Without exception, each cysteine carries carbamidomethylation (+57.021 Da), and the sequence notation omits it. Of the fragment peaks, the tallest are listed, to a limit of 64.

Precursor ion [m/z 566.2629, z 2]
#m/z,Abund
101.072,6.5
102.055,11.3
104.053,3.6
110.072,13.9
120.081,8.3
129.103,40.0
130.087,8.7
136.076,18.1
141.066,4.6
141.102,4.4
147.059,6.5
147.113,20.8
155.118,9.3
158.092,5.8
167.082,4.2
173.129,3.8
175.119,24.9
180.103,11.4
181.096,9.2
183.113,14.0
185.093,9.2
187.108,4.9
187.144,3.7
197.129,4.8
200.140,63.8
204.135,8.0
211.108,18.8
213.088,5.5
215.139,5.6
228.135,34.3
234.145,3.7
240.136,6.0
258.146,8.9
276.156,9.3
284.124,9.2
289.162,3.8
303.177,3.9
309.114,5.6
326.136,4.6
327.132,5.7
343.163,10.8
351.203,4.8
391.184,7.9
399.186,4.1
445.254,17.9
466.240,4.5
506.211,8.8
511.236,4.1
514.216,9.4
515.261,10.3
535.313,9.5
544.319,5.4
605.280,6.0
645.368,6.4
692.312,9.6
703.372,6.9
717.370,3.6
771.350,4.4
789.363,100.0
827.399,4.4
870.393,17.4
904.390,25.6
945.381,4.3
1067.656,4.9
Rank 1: NLDPSVDDEK
P(correct): 99%
Could also be: none close
Theoretical neutral mass: 1130.5091 Da
Error: +1.9 ppm
Cleavages seen: 8 of 9
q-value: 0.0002
Source protein: Polyadenylate-binding protein (Tb09.211.2150, Q38DU2)
Protein positions: 190-199
Precursor neutral mass: 1130.511 Da
Residues the ladder does not order: N1-L2
Interpreted peaks:
* 102.055 = imm E
* 129.103 = y1-H2O
* 130.087 = y1-NH3
* 147.113 = y1
* 167.082 = PS-H2O internal
* 185.093 = PS internal
* 187.108 = SV internal
* 200.140 = a2
* 211.108 = b2-NH3
* 213.088 = DP internal
* 228.135 = b2
* 258.146 = y2-H2O
* 276.156 = y2
* 326.136 = b3-NH3
* 343.163 = b3
* 391.184 = y3
* 399.186 = DPSV internal
* 506.211 = y4
* 514.216 = PSVDD internal
* 605.280 = y5
* 692.312 = y6
* 771.350 = y7-H2O
* 789.363 = y7
* 904.390 = y8

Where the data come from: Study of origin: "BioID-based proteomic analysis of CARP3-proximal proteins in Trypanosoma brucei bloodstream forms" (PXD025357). The sample comes from Trypanosoma brucei. Sample details: material: cells; time: bloodstream form. Proteolysis was carried out with trypsin. The instrument used was Q Exactive. These are deconvoluted peaks, so an ion of higher charge, the precursor included, can appear at its 1+ m/z.